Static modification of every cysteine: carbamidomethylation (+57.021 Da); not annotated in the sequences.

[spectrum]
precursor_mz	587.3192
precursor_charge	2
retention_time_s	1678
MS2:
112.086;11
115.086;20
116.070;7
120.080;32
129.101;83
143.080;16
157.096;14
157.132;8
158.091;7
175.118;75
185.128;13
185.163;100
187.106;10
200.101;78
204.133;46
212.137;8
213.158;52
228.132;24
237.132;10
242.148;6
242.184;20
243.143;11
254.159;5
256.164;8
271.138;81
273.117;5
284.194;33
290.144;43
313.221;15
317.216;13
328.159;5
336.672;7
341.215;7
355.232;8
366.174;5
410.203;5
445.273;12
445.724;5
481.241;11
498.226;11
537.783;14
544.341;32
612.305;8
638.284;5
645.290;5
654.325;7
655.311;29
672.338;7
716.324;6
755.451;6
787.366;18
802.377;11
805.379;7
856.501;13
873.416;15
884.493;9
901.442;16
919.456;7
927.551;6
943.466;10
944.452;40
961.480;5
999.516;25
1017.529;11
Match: VIAAFPREDR - firm
Molecular formula: C52H84N16O15
Theoretical neutral mass: 1172.6302 Da
Share of listed intensity explained: 54%
Cleavages seen: 8 of 9
Source protein: Large ribosomal subunit protein uL24 (rplX, Q9L0C9)
Location: 23-32
Taxon: Streptomyces coelicolor
Stretches of unproven order: P6-R7
Identified fragments:
immonium R-NH3	112.086
int. AA-CO	115.086
immonium F	120.080
int. AA	143.080
int. IA-CO	157.132
y1-NH3	158.091
y1	175.118
int. IA	185.128
a2	185.163
b2	213.158
int. PR	254.159
int. IAA	256.164
y2-NH3	273.117
b3	284.194
y2	290.144
y5-NH3 2+	328.159
y5 2+	336.672
b4	355.232
y6 2+	410.203
y7 2+	445.724
y8 2+	481.241
int. PRED	498.226
y9 2+	537.783
y5-H2O	654.325
y5-NH3	655.311
y5	672.338
b7	755.451
y6-NH3	802.377
a8	856.501
y7-NH3	873.416
b8	884.493
y8-H2O	943.466
y8-NH3	944.452
y8	961.480
b9	999.516

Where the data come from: The analysed material came from Streptomyces coelicolor A3(2). Proteolysis was carried out with trypsin. Measured on Q Exactive (HCD).